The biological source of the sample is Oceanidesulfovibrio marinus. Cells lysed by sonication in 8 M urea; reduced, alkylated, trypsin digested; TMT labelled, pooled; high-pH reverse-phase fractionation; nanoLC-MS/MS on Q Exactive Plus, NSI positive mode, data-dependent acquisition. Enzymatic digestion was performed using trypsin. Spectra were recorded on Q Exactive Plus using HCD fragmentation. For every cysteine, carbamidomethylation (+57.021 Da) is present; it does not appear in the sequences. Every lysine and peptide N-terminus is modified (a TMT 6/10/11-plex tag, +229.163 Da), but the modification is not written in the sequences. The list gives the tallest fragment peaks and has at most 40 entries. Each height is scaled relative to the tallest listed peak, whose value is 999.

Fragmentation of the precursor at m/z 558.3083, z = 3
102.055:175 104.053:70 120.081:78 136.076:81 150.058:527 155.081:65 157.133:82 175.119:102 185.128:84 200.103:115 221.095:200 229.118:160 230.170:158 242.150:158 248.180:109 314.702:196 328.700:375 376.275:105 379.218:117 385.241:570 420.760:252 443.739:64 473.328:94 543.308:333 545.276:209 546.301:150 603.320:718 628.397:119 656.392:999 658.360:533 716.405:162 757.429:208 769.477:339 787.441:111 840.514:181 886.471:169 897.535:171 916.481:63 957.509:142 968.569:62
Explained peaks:
- y1 +R, 175.119
- y5, 546.301
- y6 +G, 603.320
- y7 +I, 716.405
- y8 +A, 787.441
- y9 +E, 916.481
- b3 +DEA, 545.276
- b4 +I, 658.360
- b5 +V, 757.429
- b6 +E, 886.471
- b7 +A, 957.509
- internal AIG, 242.150
- immonium E, 102.055
- cleaved tag, 230.170
Possible sequences: {"DEAIVEAIGGTNVR": "99%"}
Formula: C68[13C]4H122N19[15N]O25
Precursor error: +2.2 ppm
Explained intensity: 36%
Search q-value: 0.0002
Precursor neutral mass: 1671.903 Da